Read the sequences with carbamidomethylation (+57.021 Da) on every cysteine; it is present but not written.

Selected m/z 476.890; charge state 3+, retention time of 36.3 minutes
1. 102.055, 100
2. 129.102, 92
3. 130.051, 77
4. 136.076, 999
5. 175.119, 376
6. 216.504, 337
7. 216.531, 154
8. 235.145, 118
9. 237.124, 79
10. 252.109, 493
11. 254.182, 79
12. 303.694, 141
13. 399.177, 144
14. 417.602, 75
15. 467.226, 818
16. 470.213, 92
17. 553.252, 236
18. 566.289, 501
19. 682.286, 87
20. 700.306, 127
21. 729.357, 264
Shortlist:
#1 NHFATEYVYER | 99%
Mods: none
Formula: C65H89N17O20
Monoisotopic mass: 1427.6470 Da
Explained intensity: 79%
Backbone bonds with an ion: 7 of 10
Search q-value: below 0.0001
Peak assignments: 175.119: y1, 467.226: y3, 566.289: y4, 729.357: y5, 252.109: b2, 399.177: b3, 470.213: b4, 700.306: b6, 553.252: b5-H2O, 682.286: b6-H2O, 102.055: E immonium, 136.076: Y immonium

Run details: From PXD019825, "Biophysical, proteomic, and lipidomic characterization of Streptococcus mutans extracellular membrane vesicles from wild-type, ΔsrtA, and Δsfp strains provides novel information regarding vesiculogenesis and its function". Origin (species): Streptococcus mutans serotype C. Sample conditions: material: cytoplasmic membrane; medium: Terleckyj defined medium; genotype: srtA deletion. The protease used was trypsin. Spectra were acquired on Q Exactive HF.